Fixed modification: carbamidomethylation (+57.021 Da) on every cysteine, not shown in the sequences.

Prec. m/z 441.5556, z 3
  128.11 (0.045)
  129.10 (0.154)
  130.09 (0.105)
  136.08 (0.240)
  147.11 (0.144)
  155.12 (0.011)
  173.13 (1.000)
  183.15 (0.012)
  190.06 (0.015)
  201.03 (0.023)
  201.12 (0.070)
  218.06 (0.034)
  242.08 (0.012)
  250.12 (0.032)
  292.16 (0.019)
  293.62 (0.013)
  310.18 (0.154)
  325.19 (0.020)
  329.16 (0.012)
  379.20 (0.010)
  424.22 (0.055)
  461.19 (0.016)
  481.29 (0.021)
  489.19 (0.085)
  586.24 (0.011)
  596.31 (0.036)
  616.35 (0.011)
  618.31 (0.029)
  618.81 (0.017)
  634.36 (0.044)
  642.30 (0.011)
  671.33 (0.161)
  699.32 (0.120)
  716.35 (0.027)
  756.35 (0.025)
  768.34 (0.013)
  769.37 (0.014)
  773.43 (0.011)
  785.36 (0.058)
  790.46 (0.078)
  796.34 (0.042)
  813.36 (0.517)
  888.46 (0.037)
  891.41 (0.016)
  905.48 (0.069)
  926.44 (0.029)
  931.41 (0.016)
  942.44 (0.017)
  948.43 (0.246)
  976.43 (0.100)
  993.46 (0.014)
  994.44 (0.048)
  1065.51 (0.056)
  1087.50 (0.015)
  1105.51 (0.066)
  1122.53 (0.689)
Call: SLGCDRPINYK
Confidence in the match: 0.99
Formula: C56H91N17O18S
Calculated mass: 1321.6449 Da
Precursor mass error: +0.1 ppm
Matched intensity: 65%
Backbone bonds with an ion: 9 of 10
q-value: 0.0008
Neutral mass: 1321.645 Da
Residues whose order the peaks leave open: P7-I8
Ion assignments: y1-H2O = 129.10, y1-NH3 = 130.09, immonium Y = 136.08, y1 = 147.11, a2 = 173.13, int GC-CO = 190.06, b2 = 201.12, int GC = 218.06, y2-H2O = 292.16, y2 = 310.18, int PIN = 325.19, y3 = 424.22, int RPIN = 481.29, int GCDR = 489.19, y10++ = 618.31, y5 = 634.36, b7-H2O = 768.34, y6-NH3 = 773.43, y6 = 790.46, y7-NH3 = 888.46, y7 = 905.48, y8 = 1065.51, y9-NH3 = 1105.51, y9 = 1122.53

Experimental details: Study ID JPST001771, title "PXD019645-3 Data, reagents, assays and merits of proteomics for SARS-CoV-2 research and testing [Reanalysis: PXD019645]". The sample: material: cells. Peptides were generated by digestion with trypsin. The instrument was Orbitrap Fusion Lumos.